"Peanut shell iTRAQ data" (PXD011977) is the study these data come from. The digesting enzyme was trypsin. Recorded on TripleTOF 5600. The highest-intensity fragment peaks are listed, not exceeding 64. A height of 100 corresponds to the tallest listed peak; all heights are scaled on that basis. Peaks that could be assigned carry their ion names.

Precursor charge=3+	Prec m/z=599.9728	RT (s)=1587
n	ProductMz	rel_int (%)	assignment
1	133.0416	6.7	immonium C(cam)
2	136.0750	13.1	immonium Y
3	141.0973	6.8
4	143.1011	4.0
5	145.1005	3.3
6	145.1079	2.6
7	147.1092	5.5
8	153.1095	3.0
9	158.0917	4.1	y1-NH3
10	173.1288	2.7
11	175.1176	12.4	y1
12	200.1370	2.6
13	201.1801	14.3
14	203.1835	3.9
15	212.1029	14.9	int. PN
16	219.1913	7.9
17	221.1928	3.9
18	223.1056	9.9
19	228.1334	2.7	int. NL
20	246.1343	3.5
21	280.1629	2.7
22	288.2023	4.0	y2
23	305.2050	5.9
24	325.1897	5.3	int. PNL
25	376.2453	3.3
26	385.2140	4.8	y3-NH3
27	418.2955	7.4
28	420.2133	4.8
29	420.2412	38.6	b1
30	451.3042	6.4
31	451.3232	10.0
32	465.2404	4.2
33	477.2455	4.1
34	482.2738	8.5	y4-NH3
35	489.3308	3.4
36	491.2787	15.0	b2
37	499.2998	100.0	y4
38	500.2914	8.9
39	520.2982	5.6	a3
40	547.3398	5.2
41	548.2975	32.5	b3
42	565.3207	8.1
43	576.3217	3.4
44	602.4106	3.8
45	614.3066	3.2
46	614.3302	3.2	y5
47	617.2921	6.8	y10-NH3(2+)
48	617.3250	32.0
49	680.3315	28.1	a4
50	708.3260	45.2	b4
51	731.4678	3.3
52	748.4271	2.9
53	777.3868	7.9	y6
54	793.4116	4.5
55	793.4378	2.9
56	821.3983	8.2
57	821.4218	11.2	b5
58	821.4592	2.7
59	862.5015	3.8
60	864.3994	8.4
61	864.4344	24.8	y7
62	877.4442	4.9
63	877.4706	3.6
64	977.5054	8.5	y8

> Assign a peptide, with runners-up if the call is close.
(itraq8)-DAGC(cam)LLSYDPNLR (0.99)